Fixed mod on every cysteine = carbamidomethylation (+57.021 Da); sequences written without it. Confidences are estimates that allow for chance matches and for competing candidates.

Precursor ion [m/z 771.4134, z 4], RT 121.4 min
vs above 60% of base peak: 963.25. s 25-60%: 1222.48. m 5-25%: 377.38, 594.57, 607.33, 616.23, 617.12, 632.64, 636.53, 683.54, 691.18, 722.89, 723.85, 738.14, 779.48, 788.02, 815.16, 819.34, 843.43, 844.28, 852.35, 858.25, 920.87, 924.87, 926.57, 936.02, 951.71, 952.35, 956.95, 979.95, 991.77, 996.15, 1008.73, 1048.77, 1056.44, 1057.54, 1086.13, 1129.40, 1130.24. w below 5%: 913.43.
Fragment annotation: 616.23: y10++; 691.18: b13++; 788.02: y13++; 815.16: y21+++; 819.34: b15++; 843.43: y14-NH3++ or y14-H2O++; 913.43: b8; 926.57: b17++; 952.35: y16++ or b9-H2O; 963.25: y25+++; 979.95: b26+++; 996.15: y26+++; 1008.73: y17++; 1129.40: y20++; 1222.48: y21++
First choice: PVDLSKWSGPLSLQEVDERPQHPLQVK (prob. 0.99)
Elemental formula: C138H220N38O42
Explained intensity: 55%
Bond coverage: 11 of 26
Protein match: Phosphatidylethanolamine-binding protein 1 (PEBP1, P13696)
Protein's organism: Bos taurus
Observed mass: 3081.624 Da
Order not fixed by the main ion series: D3-K6, G9-P10, L11-L13, V16-D17, E18-V26

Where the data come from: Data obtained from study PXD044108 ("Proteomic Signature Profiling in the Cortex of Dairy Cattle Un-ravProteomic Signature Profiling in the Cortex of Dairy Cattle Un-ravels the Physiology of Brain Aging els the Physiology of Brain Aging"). Derived from Bos taurus. Conditions of this sample: material: brain cortex; health: healthy; treatment: adult (7-12 years). The peptides come from proteins digested with trypsin. Instrument: LTQ Orbitrap (fragmentation by CID). Fragment m/z values are accurate only to about 0.5.